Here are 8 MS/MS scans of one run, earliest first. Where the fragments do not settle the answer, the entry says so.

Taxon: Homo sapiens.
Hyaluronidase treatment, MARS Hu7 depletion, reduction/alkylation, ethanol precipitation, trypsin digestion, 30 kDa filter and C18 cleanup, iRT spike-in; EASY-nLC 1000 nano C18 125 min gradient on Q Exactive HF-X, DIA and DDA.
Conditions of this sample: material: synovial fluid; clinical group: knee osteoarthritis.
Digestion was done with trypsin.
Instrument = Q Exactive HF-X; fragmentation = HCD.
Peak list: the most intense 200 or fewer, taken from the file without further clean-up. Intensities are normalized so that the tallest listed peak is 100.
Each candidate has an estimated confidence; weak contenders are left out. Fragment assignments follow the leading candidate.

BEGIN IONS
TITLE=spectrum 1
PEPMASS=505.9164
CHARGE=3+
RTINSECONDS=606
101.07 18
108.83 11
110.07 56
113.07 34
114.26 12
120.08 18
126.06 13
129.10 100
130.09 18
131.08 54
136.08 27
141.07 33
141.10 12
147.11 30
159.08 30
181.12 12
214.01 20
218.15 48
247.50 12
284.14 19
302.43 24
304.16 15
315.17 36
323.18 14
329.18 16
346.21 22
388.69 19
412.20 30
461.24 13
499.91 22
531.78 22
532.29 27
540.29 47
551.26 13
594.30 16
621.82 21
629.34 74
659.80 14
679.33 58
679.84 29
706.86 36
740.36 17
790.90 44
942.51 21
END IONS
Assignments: 147.11 is y1 +K, 218.15 is y2 +A, 346.21 is y3 +Q, 532.29 is y4 +W, 629.34 is y5 +P, 315.17 is y5(2+), 942.51 is y7 +K(cam)Q, 540.29 is y8(2+) +H, 621.82 is y9(2+) +Y, 679.33 is y10(2+) +D, 159.08 is b2 +GT, 129.10 is y1-18, 130.09 is y1-17, 329.18 is y3-17, 740.36 is y6-17, 531.78 is y8-17(2+), 141.07 is b2-18, 131.08 is a2, 499.91 is p-18(3+), 284.14 is internal PW, 323.18 is internal HK(cam), 412.20 is internal QPW, 101.07 is imm(Q), 110.07 is imm(H), 136.08 is imm(Y), 679.84 is y10(2+) iso1
Interpretation: GTDYHK(cam)QPWQAK (70%)

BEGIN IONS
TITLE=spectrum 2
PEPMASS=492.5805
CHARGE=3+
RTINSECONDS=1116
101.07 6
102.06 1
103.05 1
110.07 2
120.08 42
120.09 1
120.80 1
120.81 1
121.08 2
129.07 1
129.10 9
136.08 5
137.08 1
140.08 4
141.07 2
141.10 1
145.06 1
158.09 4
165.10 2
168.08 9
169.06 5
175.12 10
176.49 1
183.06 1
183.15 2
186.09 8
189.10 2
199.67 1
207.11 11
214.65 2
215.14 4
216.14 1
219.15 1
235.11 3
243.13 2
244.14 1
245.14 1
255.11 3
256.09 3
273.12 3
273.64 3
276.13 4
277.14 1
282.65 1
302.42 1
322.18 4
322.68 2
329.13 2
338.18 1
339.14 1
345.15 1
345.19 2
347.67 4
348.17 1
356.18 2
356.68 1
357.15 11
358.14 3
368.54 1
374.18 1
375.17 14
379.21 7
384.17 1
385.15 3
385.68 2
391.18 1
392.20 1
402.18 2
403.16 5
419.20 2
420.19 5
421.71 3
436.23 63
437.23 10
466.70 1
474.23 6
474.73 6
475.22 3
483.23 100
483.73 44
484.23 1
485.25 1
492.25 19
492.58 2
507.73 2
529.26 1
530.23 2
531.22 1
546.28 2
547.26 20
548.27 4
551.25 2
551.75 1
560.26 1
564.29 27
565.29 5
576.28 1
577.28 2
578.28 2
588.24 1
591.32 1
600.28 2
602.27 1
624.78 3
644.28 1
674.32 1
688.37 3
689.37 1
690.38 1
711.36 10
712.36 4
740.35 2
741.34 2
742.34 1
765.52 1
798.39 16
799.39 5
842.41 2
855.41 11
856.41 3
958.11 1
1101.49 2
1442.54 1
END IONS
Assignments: 175.12 is y1 +R, 338.18 is y2 +Y, 485.25 is y3 +F, 600.28 is y4 +D, 842.41 is y6 +GK(cam), 421.71 is y6(2+), 507.73 is y8(2+) +GD, 1101.49 is y9 +S, 551.25 is y9(2+), 624.78 is y10(2+) +F, 674.32 is y11(2+) +V, 158.09 is y1-17, 492.58 is p(3+), 120.08 is imm(F), 136.08 is imm(Y), 137.08 is imm(Y) iso1, 551.75 is y9(2+) iso1
Interpretation: KVFSGDGK(cam)DFYR (70%)

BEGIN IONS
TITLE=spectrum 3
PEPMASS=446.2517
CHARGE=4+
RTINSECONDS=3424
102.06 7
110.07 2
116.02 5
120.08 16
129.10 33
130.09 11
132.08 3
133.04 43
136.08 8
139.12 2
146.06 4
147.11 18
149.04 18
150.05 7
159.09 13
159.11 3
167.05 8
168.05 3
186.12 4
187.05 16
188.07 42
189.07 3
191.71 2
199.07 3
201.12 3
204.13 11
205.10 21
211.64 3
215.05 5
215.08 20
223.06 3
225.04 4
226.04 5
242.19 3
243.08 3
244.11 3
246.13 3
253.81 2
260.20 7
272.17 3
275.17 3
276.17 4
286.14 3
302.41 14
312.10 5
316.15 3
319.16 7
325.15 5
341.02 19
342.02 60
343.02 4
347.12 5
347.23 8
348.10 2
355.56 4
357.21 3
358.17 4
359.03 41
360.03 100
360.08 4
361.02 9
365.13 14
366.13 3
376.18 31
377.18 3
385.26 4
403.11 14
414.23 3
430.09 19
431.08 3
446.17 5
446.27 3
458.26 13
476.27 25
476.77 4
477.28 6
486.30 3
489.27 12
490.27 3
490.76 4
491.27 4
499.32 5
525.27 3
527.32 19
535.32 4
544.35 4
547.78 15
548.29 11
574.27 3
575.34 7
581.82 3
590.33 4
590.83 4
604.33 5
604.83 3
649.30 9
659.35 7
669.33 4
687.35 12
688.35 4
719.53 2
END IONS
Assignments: 147.11 is y1 +K, 260.20 is y2 +L, 347.23 is y3 +S, 476.27 is y4 +E, 575.34 is y5 +V, 276.17 is b2 +FK, 490.76 is b7(2+), 547.78 is b8(2+) +N, 604.33 is b9(2+) +L, 129.10 is y1-18, 130.09 is y1-17, 242.19 is y2-18, 458.26 is y4-18, 186.12 is b3-18(2+), 102.06 is imm(E), 120.08 is imm(F), 136.08 is imm(Y), 477.28 is y4 iso1, 491.27 is b7(2+) iso1, 548.29 is b8(2+) iso1
Interpretation: FKLEK(cam)NYNLVESLK (50%) / (cam)-FKLEKNYNLVESLK (15%) / FK(cam)LEKNYNLVESLK (5%)
Too few site-determining ions to place the modification firmly.

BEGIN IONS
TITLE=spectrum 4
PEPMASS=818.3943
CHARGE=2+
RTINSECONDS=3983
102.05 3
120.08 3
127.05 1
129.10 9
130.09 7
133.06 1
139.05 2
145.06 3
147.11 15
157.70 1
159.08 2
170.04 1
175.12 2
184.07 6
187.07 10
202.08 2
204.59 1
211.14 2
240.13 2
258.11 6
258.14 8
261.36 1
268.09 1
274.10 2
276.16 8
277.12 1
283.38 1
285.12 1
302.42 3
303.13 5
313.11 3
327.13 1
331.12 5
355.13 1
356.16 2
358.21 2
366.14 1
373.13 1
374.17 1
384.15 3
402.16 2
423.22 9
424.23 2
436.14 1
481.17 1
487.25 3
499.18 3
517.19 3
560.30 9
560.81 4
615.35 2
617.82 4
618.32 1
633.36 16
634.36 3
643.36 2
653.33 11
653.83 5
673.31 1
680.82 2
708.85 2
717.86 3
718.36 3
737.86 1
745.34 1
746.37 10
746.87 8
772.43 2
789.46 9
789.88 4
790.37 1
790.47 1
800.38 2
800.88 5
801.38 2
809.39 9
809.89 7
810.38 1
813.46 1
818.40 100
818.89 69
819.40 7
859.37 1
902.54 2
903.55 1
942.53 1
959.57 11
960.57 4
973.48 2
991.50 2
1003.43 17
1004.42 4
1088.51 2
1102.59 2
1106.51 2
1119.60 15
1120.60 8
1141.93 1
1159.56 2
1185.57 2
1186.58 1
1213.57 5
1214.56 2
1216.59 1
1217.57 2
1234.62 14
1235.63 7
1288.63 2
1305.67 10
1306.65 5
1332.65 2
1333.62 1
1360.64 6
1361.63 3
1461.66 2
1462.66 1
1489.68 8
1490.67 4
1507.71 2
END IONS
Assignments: 147.11 is y1 +K, 276.16 is y2 +E, 423.22 is y3 +F, 633.36 is y5 +PL, 789.46 is y6 +R, 902.54 is y7 +L, 959.57 is y8 +G, 1119.60 is y9 +C(cam), 560.30 is y9(2+), 1234.62 is y10 +D, 617.82 is y10(2+), 1305.67 is y11 +A, 653.33 is y11(2+), 717.86 is y12(2+) +E, 746.37 is y13(2+) +G, 789.88 is y14(2+) +S, 145.06 is b2 +GS, 202.08 is b3 +G, 331.12 is b4 +E, 402.16 is b5 +A, 517.19 is b6 +D, 1003.43 is b10, 1213.57 is b12 +PL, 1360.64 is b13 +F, 680.82 is b13(2+), 1489.68 is b14 +E, 745.34 is b14(2+), 129.10 is y1-18, 130.09 is y1-17, 258.14 is y2-18, 615.35 is y5-18, 772.43 is y6-17, 942.53 is y8-17, 1288.63 is y11-17, 708.85 is y12-18(2+), 737.86 is y13-17(2+), 127.05 is b2-18, 184.07 is b3-18, 313.11 is b4-18, 384.15 is b5-18, 499.18 is b6-18, 303.13 is a4, 374.17 is a5, 1185.57 is a12, 809.39 is p-18(2+), 818.40 is p(2+), 159.08 is internal GE-28, 187.07 is internal GE, 211.14 is internal PL, 258.11 is internal GEA, 274.10 is internal SGE, 277.12 is internal FE, 358.21 is internal PLF, 373.13 is internal GEAD, 487.25 is internal PLFE, 102.05 is imm(E), 120.08 is imm(F), 424.23 is y3 iso1, 560.81 is y9(2+) iso1, 634.36 is y5 iso1, 653.83 is y11(2+) iso1, 718.36 is y12(2+) iso1, 746.87 is y13(2+) iso1, 790.47 is y6 iso1, 809.89 is p-18(2+) iso1, 818.89 is p(2+) iso1, 819.40 is p(2+) iso2, 903.55 is y7 iso1, 960.57 is y8 iso1, 1004.42 is b10 iso1, 1120.60 is y9 iso1, 1186.58 is a12 iso1, 1214.56 is b12 iso1, 1235.63 is y10 iso1
Interpretation: GSGEADC(cam)GLRPLFEK (99%)
Error: +1.1 ppm

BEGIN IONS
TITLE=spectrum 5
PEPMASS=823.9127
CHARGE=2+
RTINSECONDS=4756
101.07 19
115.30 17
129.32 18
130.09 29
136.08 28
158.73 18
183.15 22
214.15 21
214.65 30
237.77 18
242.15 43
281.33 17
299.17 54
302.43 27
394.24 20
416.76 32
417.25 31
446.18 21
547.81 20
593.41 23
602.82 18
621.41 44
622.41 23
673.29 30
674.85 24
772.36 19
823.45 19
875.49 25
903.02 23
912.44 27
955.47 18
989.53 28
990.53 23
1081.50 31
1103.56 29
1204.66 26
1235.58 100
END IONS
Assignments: 673.29 is y6, 772.36 is y7 +V, 1081.50 is y10 +PPD, 1235.58 is y12 +PG, 242.15 is b2 +QL, 299.17 is b3 +G, 394.24 is b4-18, 101.07 is a1, 214.15 is a2, 136.08 is imm(Y)
Interpretation: QLGLPGPPDVPDHAAY (90%)
Error: +0.5 ppm

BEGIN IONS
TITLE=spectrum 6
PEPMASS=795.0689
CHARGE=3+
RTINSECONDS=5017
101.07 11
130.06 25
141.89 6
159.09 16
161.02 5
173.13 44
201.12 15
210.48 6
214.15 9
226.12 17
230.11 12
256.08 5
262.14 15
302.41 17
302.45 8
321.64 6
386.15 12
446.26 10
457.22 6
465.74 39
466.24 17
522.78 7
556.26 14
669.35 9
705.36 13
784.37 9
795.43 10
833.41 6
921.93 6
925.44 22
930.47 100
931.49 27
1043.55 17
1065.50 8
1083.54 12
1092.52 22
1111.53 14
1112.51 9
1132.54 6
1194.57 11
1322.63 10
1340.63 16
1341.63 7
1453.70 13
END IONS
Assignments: 262.14 is y2 +DK, 446.26 is y4 +AI, 705.36 is y6 +C(cam)V, 833.41 is y7 +Q, 930.47 is y8 +P, 465.74 is y8(2+), 1043.55 is y9 +L, 201.12 is b2 +SI, 925.44 is b8, 1111.53 is b9 +W, 556.26 is b9(2+), 1340.63 is b11 +TQ, 1453.70 is b12 +L, 457.22 is y8-17(2+), 1083.54 is y18-17(2+), 1194.57 is b10-18, 1322.63 is b11-18, 173.13 is a2, 226.12 is internal PQ, 230.11 is internal TQ, 386.15 is internal PQC(cam), 101.07 is imm(Q), 159.09 is imm(W), 466.24 is y8(2+) iso1, 1341.63 is b11 iso1
Interpretation: SITC(cam)IH(cam)GVWTQLPQC(cam)VAIDK (35%)

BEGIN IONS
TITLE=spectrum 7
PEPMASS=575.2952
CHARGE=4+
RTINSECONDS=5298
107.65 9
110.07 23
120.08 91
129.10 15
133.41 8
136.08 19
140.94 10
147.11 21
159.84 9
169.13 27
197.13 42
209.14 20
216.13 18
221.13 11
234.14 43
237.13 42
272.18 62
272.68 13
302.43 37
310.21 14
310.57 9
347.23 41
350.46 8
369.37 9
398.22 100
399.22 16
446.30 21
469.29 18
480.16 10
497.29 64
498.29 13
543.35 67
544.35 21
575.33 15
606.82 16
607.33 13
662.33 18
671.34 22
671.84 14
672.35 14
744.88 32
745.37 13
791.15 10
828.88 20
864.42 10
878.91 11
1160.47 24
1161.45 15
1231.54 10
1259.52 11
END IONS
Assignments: 147.11 is y1 +K, 234.14 is y2 +S, 347.23 is y3 +I, 446.30 is y4 +V, 543.35 is y5 +P, 272.18 is y5(2+), 606.82 is y11(2+), 671.34 is y12(2+) +E, 744.88 is y13(2+) +F, 398.22 is b3 +FLH, 497.29 is b4 +V, 828.88 is b14(2+), 129.10 is y1-18, 216.13 is y2-18, 662.33 is y12-18(2+), 469.29 is a4, 169.13 is internal VP-28, 197.13 is internal VP, 209.14 is internal HV-28, 237.13 is internal HV, 310.21 is internal PVI, 110.07 is imm(H), 120.08 is imm(F), 272.68 is y5(2+) iso1, 399.22 is b3 iso1, 498.29 is b4 iso1, 544.35 is y5 iso1, 607.33 is y11(2+) iso1, 671.84 is y12(2+) iso1, 672.35 is y12(2+) iso2
Interpretation: FLHVPDTFEGH(cam)FDGVPVISK (60%) / FLHVPDTFEGHFD(cam)GVPVISK (10%)
Too few site-determining ions to place the modification firmly.

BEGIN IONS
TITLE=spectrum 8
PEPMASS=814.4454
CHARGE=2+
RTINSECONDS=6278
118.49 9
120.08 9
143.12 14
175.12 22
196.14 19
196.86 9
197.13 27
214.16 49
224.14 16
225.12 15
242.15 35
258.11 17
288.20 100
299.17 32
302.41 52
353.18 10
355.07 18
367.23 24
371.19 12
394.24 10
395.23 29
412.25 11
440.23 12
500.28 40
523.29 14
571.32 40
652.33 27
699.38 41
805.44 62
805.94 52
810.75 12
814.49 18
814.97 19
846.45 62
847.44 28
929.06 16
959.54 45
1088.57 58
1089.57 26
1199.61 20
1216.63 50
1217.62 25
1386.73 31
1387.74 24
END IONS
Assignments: 175.12 is y1 +R, 288.20 is y2 +L, 500.28 is y4 +PD, 571.32 is y5 +A, 699.38 is y6 +Q, 846.45 is y7 +F, 959.54 is y8 +L, 1088.57 is y9 +E, 1216.63 is y10 +Q, 1386.73 is y12 +GL, 242.15 is b2 +QL, 299.17 is b3 +G, 412.25 is b4 +L, 1199.61 is y10-17, 224.14 is b2-18, 225.12 is b2-17, 394.24 is b4-18, 395.23 is b4-17, 523.29 is b5-17, 652.33 is b6-17, 214.16 is a2, 805.44 is p-18(2+), 258.11 is internal QE, 371.19 is internal LQE, 120.08 is imm(F), 805.94 is p-18(2+) iso1, 1217.62 is y10 iso1, 1387.74 is y12 iso1
Interpretation: QLGLQELFQAPDLR (99%)
Error: +2.0 ppm